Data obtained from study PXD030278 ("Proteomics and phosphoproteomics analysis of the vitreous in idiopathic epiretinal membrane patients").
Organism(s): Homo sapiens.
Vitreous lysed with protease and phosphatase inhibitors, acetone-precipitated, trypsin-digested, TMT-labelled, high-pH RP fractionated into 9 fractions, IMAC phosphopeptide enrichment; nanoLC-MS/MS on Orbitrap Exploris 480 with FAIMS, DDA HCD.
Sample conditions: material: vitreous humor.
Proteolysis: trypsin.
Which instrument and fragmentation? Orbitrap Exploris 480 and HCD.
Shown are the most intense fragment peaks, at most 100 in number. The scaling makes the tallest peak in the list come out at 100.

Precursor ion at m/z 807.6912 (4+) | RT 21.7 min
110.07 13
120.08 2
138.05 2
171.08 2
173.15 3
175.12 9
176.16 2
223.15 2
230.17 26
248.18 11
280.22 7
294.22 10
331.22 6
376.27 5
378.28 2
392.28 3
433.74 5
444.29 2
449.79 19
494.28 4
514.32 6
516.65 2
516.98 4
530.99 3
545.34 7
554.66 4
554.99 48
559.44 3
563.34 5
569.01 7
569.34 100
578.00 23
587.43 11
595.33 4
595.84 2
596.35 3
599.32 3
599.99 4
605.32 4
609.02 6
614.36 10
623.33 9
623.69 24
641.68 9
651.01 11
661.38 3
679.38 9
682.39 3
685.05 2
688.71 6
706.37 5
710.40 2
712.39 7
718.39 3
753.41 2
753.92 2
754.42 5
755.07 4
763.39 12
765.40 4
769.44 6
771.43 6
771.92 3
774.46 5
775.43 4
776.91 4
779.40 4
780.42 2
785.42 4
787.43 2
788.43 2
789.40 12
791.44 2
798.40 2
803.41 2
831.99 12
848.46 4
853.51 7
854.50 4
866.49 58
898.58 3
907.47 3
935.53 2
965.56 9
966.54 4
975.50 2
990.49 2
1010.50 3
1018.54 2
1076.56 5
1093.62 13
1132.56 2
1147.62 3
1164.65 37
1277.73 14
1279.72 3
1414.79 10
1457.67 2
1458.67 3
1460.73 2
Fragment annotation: immonium H at 110.07 | y1 at 175.12 | intact tag at 230.17 | b1^2 at 294.22 | b3^2 at 392.28 | y8^2 at 433.74 | y4 at 444.29 | b4^2 at 449.79 | b5^2 at 514.32 | b7^3 at 516.65 | b7^3 iso1 at 516.98 | y5 at 545.34 | b8^3 at 554.99 | a1 at 559.44 | b1 at 587.43 | b6^2 at 595.84 | b9^3 at 605.32 | b10^3 at 651.01 | y6 at 682.39 | b11^3 at 688.71 | b12^3 at 712.39 | b13^3 at 755.07 | int. DEYK(tmt) at 765.40 | y7 at 769.44 | b8^2 at 831.99 | y8-18 at 848.46 | y8 at 866.49 | b4 at 898.58 | b9^2 at 907.47 | y9 at 965.56 | b21^3 at 1018.54 | y10 at 1093.62 | y11-17 at 1147.62 | y11 at 1164.65 | y12 at 1277.73 | y13 at 1414.79
Candidate peptides:
1. (tmt)-K(tmt)PVDEYK(tmt)DC(triox)HLAQVPSHTVVAR: highly likely
PTMs: a TMT 6/10/11-plex tag on the N-terminus, a TMT 6/10/11-plex tag on K1, a TMT 6/10/11-plex tag on K7 and trioxidation on C9
Monoisotopic mass: 3226.7377 Da
Precursor mass error: -0.6 ppm
Intensity explained: 48%
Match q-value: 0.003
Order not fixed by the main ion series: P2-V3, V19-A21